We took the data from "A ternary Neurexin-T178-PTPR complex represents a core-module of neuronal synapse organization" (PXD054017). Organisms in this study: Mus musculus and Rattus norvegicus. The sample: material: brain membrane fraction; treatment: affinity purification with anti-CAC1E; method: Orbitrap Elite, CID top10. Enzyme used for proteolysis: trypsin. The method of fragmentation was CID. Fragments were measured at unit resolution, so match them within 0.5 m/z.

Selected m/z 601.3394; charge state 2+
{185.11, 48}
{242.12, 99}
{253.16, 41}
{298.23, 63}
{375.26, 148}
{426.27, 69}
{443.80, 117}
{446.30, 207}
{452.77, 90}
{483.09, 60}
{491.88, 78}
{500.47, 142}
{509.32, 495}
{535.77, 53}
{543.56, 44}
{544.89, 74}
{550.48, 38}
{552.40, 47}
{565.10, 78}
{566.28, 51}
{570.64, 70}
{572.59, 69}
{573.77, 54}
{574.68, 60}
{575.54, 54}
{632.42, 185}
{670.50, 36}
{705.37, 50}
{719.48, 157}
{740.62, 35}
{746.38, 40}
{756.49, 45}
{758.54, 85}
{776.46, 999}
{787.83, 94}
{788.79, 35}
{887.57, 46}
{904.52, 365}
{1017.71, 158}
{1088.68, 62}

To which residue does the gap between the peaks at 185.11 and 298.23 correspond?
Here the gap is 113.12, a match for leucine or isoleucine (L/I) with its residue mass of 113.08.

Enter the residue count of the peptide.
Peptide length = 11 residues.

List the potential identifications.
IALQGSWASLR - 0.99

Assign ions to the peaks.
185.11 b2; 298.23 b3; 375.26 y3; 426.27 b4; 443.80 y8-18^2; 446.30 y4; 452.77 y8^2; 500.47 y9-18^2; 509.32 y9^2; 544.89 y10^2; 552.40 b6-18; 632.42 y5; 719.48 y6; 756.49 b7; 776.46 y7; 887.57 y8-17; 904.52 y8; 1017.71 y9; 1088.68 y10

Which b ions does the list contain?
b2, b3, b4 and b7.

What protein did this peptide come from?
Voltage-dependent T-type calcium channel subunit alpha-1I (Cacna1i, Q9Z0Y8, Rattus norvegicus), residues 1967 to 1977; it is shared, with other genes numbering 4.